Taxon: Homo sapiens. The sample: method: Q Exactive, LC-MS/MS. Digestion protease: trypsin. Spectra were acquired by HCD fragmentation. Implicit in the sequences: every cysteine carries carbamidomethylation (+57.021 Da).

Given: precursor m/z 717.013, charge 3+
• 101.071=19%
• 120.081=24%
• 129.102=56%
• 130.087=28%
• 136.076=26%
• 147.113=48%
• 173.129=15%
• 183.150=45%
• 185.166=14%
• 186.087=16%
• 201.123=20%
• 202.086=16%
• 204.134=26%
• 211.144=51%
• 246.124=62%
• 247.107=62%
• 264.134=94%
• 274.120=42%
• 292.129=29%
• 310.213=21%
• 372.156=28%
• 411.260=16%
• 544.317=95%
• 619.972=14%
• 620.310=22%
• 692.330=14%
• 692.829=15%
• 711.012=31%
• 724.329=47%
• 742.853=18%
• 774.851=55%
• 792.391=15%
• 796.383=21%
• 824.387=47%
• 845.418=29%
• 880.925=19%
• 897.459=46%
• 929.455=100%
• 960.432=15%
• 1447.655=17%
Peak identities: y1 147.113; y2 204.134; y12 1447.655; y12²⁺ 724.329; y13²⁺ 774.851; y14²⁺ 824.387; y15²⁺ 880.925; y16²⁺ 929.455; y16³⁺ 619.972; b2 292.129; y1-H2O 129.102; y1-NH3 130.087; y12-CH4SO²⁺ 692.330; y13-CH4SO²⁺ 742.853; y14-CH4SO²⁺ 792.391; y16-CH4SO²⁺ 897.459; b2-H2O 274.120; b3-NH3 372.156; a1 101.071; a2 264.134; precursor-H2O³⁺ 711.012; internal VT-CO 173.129; internal PL-CO 183.150; internal VT 201.123; internal PL 211.144; internal PLV 310.213; internal PLVT 411.260; imm(Y) 136.076; y16³⁺+i 620.310; y12-CH4SO²⁺+i 692.829
Best match: QYPLVTPNEERNVM[Oxidation]EEGK (90%)
PTMs: oxidation on M14 | Molecular formula: C91H145N25O33S | Calculated monoisotopic mass: 2148.0157 Da | Explained intensity: 74% | Source protein: Coatomer subunit beta' (COPB2, P35606) | Location: 823-840 | Measured neutral mass: 2148.017 Da | Order not shown by the fragments: Q1-Y2, P7-E16